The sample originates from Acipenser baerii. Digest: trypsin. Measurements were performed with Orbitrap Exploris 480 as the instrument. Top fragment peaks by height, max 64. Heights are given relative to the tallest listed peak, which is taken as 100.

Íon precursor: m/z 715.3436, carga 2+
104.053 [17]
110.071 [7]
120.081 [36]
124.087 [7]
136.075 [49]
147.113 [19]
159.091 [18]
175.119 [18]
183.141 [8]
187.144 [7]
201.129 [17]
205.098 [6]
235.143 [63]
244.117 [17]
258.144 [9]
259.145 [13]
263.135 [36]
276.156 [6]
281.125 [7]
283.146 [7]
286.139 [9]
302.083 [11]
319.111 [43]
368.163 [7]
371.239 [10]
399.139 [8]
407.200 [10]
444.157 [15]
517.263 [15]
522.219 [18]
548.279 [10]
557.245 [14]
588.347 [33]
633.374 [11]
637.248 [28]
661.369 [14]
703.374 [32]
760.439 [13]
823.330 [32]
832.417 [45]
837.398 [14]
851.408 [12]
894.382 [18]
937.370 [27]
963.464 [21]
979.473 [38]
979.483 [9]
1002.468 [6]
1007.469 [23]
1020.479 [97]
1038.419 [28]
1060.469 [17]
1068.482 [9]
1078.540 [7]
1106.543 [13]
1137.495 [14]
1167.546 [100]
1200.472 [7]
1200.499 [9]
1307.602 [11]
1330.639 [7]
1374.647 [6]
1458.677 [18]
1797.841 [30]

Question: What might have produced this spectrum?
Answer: VYFGMEDGTVGVR (prob. 0.99)

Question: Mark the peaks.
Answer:
imm M: 104.053
imm F: 120.081
imm Y: 136.075
y(1): 175.119
int. FG: 205.098
a(2): 235.143
int. GTV: 258.144
int. YFG: 368.163
y(6): 588.347
y(7): 703.374
y(8): 832.417
y(9): 963.464
y(10)-H2O: 1002.468
y(10): 1020.479
y(11): 1167.546

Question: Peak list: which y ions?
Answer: y1, y6, y7, y8, y9, y10 and y11.

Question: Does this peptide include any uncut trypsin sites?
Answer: No missed cleavages.

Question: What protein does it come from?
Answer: Ribose-5-phosphate isomerase (RPIA, A0AAD8LUQ9, Acipenser oxyrinchus), residues 267 to 279.